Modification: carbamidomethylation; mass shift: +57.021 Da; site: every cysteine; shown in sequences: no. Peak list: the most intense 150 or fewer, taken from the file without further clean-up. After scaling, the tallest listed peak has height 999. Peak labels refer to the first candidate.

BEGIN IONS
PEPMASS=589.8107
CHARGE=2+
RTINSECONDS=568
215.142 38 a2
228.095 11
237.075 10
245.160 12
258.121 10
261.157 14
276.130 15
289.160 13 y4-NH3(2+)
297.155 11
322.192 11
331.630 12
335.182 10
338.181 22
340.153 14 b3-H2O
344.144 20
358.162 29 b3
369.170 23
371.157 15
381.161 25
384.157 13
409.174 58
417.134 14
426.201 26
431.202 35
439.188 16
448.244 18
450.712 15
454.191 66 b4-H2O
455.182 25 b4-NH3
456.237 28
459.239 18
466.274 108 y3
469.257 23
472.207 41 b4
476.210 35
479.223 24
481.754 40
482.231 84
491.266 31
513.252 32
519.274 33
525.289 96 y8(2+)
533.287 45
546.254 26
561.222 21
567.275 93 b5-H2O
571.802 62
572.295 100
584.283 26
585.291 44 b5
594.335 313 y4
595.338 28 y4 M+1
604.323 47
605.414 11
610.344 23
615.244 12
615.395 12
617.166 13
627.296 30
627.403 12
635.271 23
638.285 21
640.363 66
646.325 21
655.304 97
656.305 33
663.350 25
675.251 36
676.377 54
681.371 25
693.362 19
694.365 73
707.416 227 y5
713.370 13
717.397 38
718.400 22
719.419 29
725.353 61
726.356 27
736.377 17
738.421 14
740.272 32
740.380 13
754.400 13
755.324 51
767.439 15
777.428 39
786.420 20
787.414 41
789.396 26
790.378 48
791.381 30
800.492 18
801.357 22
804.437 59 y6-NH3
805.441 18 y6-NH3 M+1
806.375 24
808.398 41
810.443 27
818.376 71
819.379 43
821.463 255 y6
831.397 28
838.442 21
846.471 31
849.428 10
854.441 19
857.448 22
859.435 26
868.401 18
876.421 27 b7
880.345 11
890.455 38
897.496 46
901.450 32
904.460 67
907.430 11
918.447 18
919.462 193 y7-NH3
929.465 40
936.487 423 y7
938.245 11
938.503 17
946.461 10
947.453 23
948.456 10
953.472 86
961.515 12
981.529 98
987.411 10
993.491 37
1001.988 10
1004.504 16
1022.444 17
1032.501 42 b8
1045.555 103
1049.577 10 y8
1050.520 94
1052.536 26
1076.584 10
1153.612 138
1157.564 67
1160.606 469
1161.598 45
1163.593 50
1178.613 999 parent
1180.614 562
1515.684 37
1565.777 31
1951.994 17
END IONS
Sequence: ELDNLQYRK, almost certain, 99%
PTMs: none; Intensity explained: 39%; Backbone bonds with an ion: 8 of 8; Measured neutral mass: 1177.607 Da; Residues whose order the peaks leave open: none

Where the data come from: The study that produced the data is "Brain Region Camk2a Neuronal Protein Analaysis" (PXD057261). Organism: Mus musculus. Camk2a+ excitatory neurons in mice were labelled in vivo with a cell-type-specific BONCAT tool (mutant PheRS expressed under Camk2a-Cre), brain regions were dissected, and labelled nascent proteins were enriched and analysed by LC-MS. These runs compare cortex from a BONCAT transgenic mouse with a wild-type background control to identify labelled neuronal proteins. Conditions of this sample: extract: BONCAT-labelled protein enrichment (DBCO beads). Protein cleavage by trypsin. Note that the instrument was timsTOF Pro.